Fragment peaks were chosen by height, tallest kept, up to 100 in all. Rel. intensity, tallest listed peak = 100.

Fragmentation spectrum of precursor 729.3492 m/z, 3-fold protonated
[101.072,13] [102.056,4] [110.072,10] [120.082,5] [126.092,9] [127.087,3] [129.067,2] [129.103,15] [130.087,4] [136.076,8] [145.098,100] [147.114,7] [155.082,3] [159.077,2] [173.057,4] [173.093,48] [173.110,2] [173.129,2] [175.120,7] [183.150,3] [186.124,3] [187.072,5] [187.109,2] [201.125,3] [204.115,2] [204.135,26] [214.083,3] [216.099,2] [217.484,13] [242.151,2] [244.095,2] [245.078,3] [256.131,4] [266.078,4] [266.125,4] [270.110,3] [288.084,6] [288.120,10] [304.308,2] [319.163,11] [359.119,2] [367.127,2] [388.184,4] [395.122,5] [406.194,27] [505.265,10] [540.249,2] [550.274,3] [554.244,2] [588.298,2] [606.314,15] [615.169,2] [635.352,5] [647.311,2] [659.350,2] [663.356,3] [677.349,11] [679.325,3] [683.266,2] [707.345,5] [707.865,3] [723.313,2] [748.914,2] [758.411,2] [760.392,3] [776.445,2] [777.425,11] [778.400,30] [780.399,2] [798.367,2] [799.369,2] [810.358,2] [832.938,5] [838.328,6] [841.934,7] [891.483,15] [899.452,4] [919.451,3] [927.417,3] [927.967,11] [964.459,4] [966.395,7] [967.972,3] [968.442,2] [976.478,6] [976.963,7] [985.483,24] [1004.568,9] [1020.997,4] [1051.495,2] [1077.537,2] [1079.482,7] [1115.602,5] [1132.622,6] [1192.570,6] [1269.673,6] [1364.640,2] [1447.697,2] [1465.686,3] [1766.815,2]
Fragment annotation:
y1: 147.114
y2: 204.135
y3: 319.163
y4: 406.194
y5: 505.265
y6: 606.314
y7: 677.349
y8: 778.400
y9: 891.483
y10: 1004.568
y11: 1132.622
y12^2: 635.352
b2: 173.093
b3: 288.120
y1-18: 129.103
y1-17: 130.087
y2-18: 186.124
y2-17: 187.109
y4-18: 388.184
y6-18: 588.298
y8-18: 760.392
y11-17: 1115.602
b2-18: 155.082
b3-18: 270.110
a2: 145.098
internal-AD-28: 159.077
internal-DG: 173.057
internal-TV-28: 173.129
internal-AD: 187.072
internal-TV: 201.125
internal-QL: 242.151
internal-ADG: 244.095
internal-DE: 245.078
internal-HQ: 266.125
internal-DGD: 288.084
internal-ADGD: 359.119
Imm-Q: 101.072
Imm-E: 102.056
Imm-H: 110.072
ID: TADGDEGGK(mal)HQLITATVSDGK 0.99
Elemental formula: C89H144N26O38; Monoisotopic mass: 2185.0135 Da; Precursor mass error: +5.6 ppm; Explained intensity: 63%; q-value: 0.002; Observed mass: 2185.026 Da; Residues whose order the peaks leave open: T1-A2, G4-K9

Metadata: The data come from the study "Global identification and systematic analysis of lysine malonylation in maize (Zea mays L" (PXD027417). Organism of origin: Zea mays. Sample details: strain: Qingnong-11; material: young leaves; time: four-leaf stage; setting: greenhouse, 25 °C; extract: anti-malonyllysine antibody enrichment of tryptic peptides. The protease used was trypsin. How were the spectra acquired? On Q Exactive Plus, using HCD.